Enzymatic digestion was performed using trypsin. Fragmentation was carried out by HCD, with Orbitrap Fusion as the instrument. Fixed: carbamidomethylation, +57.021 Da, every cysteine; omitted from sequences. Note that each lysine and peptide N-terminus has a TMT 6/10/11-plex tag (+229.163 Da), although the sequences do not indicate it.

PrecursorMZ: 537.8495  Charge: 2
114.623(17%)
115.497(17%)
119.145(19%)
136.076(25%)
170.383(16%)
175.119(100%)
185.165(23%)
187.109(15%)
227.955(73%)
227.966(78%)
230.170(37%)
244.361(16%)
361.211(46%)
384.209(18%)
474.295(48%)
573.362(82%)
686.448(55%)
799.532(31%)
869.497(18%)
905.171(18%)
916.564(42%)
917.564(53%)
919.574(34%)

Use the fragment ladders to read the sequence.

Converting the precursor at m/z 537.8495 (2+) to neutral mass gives 1073.684 Da.

b ladder as read from the N-terminus, with a proton (1.007) as the base:
b1 361.211: +360.204 = M with the terminal +229.16
b2 474.295: +113.084 = L/I
b3 573.362: +99.067 = V
b4 686.448: +113.086 = L/I
b5 799.532: +113.084 = L/I
Interval from the last b ion to the full peptide (MH+ less H2O): 257.15 = perhaps R + T (order unknown)

Result: MLVLL<257.15>, incomplete where a mass is shown. Mass does not tell L from I, so L stands for either.

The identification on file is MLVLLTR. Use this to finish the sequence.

TR accounts for the 257.15 gap (calc. 257.149).
Total: 1073.683 Da calculated, 1073.684 Da from the precursor.

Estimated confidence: secure
Explained peaks:
y1 175.119
b3 573.362
b4 686.448
b2 474.295
b1 361.211
intact tag 230.170
b5 799.532